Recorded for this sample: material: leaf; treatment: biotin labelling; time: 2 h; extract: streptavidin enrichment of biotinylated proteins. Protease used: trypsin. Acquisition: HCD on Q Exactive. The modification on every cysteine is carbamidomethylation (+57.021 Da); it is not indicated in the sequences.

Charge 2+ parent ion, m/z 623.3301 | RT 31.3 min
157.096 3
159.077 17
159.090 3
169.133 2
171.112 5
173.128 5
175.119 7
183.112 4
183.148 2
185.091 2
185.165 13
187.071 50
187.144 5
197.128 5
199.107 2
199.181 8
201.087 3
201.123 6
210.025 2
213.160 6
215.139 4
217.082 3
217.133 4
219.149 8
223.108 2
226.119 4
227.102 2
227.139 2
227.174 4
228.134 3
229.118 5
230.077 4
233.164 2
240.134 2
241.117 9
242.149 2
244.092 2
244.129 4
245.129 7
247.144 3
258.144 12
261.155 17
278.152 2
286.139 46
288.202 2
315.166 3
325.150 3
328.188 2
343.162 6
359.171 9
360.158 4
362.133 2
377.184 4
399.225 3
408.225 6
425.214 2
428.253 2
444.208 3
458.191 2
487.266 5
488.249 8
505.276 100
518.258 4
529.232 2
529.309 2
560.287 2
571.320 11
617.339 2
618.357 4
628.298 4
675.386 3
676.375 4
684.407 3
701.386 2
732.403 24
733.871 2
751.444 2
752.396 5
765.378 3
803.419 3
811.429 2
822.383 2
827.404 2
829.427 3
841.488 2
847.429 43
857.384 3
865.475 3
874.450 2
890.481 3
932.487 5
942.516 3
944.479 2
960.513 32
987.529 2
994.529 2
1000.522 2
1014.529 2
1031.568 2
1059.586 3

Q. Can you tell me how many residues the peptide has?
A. It contains 12 residues.

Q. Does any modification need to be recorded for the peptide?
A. No.

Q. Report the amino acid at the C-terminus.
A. Lysine [K].

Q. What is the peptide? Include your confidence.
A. {"DAVLDGGIPFNK": 0.99}

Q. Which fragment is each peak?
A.
- 159.077: a_2
- 171.112: internal-AV
- 185.165: internal-VL-CO
- 187.071: b_2
- 201.123: internal-LD-CO
- 213.160: internal-VL
- 217.133: internal-PF-CO
- 228.134: internal-GGI
- 229.118: internal-LD
- 230.077: internal-DGG
- 244.129: y_2-NH3
- 245.129: internal-PF
- 258.144: a_3
- 261.155: y_2
- 286.139: b_3
- 328.188: internal-VLD
- 343.162: internal-LDGG
- 359.171: internal-PFN
- 399.225: b_4
- 408.225: y_3
- 487.266: y_4-H2O
- 488.249: y_4-NH3
- 505.276: y_4
- 618.357: y_5
- 628.298: b_7
- 675.386: y_6
- 732.403: y_7
- 847.429: y_8
- 960.513: y_9
- 1059.586: y_10

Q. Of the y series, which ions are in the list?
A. y2, y3, y4, y5, y6, y7, y8, y9 and y10.